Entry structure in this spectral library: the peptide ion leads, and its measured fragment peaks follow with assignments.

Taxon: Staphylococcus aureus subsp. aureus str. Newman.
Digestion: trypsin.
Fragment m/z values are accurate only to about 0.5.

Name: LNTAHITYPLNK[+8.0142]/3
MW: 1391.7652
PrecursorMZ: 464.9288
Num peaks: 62
173.1 1
183.1 3
185.1 1
186.1 1
211.1 4 b2-NH3
212.2 1
213.1 2
215.2 1
228.1 7 b2
229.2 1
234.2 2
238.3 2
240.3 3 y4^2
242.0 2
243.2 2
249.1 6
277.1 7
286.2 3
321.9 3 y5^2
327.0 3
340.2 4
348.6 8
349.3 5
358.4 3
367.4 6
399.3 7
440.1 6
447.4 16
448.5 8
449.3 7
453.4 57
456.0 30
479.4 13 y4
497.5 7
519.3 4 b5-H2O
525.5 6
532.7 12 y9^2
537.2 4 b5
574.5 12 y10-H2O^2
575.6 3
580.1 10
583.5 100 y10^2
631.6 73 y11-H2O^2
632.4 14
636.8 5
640.5 53 y11^2
642.4 7 y5
646.4 5
652.4 18
653.4 10
696.4 11
697.5 5
728.4 4
729.4 1
742.5 2
743.5 9 y6
744.6 2 y6 M+1
763.5 2
781.5 6
782.5 2
856.6 2 y7
908.5 1
Confidence in the match: almost certain

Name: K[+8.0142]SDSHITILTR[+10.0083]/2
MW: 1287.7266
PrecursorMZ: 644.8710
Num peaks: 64
222.1 2
225.1 2
227.1 2
239.2 3
240.1 4
321.1 2
339.2 5 b3
340.2 2
351.3 2
383.2 2
399.2 9 y3
401.2 5
408.2 7 b4-H2O
409.2 2
427.2 2
432.3 3
472.0 2
475.8 7
512.4 7 y4
515.6 4
516.4 6
524.7 12
525.3 7
533.3 8 y9^2
563.3 8 b5
567.9 12 y10-H2O^2
576.8 38 y10^2
613.5 39 y5
623.3 6
626.6 38
627.4 20
635.7 100 parent-H2O^2
636.3 13
676.5 10 b6
725.4 2
726.6 25 y6
727.5 2 y6 M+1
736.4 7
737.5 2
777.5 2 b7
837.5 5
845.5 2 y7-H2O
862.7 2
863.6 12 y7
864.4 2 y7 M+1
872.6 3 b8-H2O
880.4 2
890.5 4 b8
932.7 3 y8-H2O
949.6 2
950.6 19 y8
951.6 4 y8 M+1
985.7 2
1003.6 4 b9
1031.7 3
1037.7 4
1048.6 16 y9-NH3
1049.7 13 y9-NH3 M+1
1050.6 3
1065.7 9 y9
1084.7 2
1104.8 2 b10
1134.8 2 y10-H2O
1152.7 12 y10
Confidence in the match: almost certain